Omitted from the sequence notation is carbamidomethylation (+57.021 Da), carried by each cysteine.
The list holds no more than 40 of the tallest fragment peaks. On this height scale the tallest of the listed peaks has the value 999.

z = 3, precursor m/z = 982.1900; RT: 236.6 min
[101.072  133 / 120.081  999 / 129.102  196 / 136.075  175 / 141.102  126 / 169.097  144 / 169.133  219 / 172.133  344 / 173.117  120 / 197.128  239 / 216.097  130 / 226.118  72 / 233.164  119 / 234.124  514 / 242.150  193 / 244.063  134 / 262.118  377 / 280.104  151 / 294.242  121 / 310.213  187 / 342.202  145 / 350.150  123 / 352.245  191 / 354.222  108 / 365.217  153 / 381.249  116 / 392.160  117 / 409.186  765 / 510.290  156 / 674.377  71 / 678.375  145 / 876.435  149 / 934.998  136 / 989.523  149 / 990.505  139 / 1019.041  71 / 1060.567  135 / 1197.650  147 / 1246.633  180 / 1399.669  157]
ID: NFFLQSGLPAPVLAEIWALSDLNKDGK at M+1 (70%); or NFFLQ(+0.98)SGLPAPVLAEIWALSDLNKDGK (20%)
The 1 Da shift has two readings: isotope or deamidation.
Taxon: Homo sapiens
Labelled peaks (top candidate):
y6: 674.377
y8: 876.435
y9: 989.523
y10: 1060.567
y11: 1246.633
y17²⁺: 934.998
y19²⁺: 1019.041
b2: 262.118
b3: 409.186
y1-H2O: 129.102
b3-NH3: 392.160
a2: 234.124
internal PA-CO: 141.102
internal PA: 169.097
internal PV-CO: 169.133
internal PV: 197.128
internal QS: 216.097
internal LQ: 242.150
internal PVL: 310.213
internal PAPV: 365.217
internal APVL: 381.249
internal PVLAE: 510.290
immonium Q: 101.072
immonium F: 120.081

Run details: The sample analysed here came from Homo sapiens. Conditions of this sample: material: peripheral blood mononuclear cells; treatment: untreated control; extract: nuclear proteins; method: Q Exactive LC-MS/MS. Proteolysis: trypsin. Fragmentation type: HCD.